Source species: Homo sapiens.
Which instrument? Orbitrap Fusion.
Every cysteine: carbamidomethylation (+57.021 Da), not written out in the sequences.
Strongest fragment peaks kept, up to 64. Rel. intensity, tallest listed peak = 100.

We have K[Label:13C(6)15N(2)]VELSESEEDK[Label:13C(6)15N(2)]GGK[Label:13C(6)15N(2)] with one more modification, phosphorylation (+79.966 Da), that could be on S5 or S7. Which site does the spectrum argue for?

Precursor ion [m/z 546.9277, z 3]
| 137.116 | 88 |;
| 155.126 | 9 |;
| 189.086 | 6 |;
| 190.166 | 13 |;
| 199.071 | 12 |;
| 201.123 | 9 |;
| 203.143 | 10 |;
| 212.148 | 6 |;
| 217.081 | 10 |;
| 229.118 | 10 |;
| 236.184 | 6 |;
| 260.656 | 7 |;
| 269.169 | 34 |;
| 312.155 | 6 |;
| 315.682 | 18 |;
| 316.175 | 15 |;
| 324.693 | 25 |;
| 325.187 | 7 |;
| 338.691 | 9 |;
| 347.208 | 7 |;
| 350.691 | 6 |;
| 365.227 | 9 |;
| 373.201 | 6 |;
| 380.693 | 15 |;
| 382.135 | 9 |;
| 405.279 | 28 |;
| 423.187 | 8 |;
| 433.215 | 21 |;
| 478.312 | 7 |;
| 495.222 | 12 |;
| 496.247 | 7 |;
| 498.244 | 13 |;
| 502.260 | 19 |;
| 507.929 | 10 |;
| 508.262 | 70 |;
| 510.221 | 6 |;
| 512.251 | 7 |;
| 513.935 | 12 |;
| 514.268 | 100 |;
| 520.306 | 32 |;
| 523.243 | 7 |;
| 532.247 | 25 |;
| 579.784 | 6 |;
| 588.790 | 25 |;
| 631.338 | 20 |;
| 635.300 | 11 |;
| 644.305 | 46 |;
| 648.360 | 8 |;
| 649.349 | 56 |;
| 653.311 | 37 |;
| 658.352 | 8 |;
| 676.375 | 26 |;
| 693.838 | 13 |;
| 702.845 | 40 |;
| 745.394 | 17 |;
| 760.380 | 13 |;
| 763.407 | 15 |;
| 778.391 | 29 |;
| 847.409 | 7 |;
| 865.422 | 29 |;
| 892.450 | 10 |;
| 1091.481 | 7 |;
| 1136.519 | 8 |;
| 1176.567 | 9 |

The modification lies on S5, hence K[Label:13C(6)15N(2)]VELS[Phospho]ESEEDK[Label:13C(6)15N(2)]GGK[Label:13C(6)15N(2)]. Take y8^2+ at 433.215 and y8 at 865.422: this evidence fits S5 and not S7.

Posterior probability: 99%
Labelled peaks: 137.116 y1-H2O, 155.126 y1, 189.086 internal ES-CO, 199.071 internal ES-H2O, 201.123 internal VE-CO, 203.143 y4^2+, 212.148 y2, 217.081 internal ES, 229.118 internal VE, 236.184 b2, 260.656 y5^2+, 269.169 y3, 316.175 y6-H2O^2+, 338.691 b6-H3PO4^2+, 365.227 b3, 380.693 y7-H2O^2+, 405.279 y4, 433.215 y8^2+, 478.312 b4, 510.221 internal EEDK[Label:13C(6)15N(2)], 514.268 precursor-H3PO4^3+, 520.306 y5, 532.247 y10-H3PO4^2+, 588.790 y11-H3PO4^2+, 631.338 y6-H2O, 649.349 y6, 653.311 y12-H3PO4^2+, 676.375 b6-H3PO4, 693.838 b13-H3PO4^2+, 702.845 y13-H3PO4^2+, 760.380 y7-H2O, 763.407 b7-H3PO4, 778.391 y7, 847.409 y8-H2O, 865.422 y8, 892.450 b8-H3PO4, 1136.519 b10-H3PO4, 1176.567 y11-H3PO4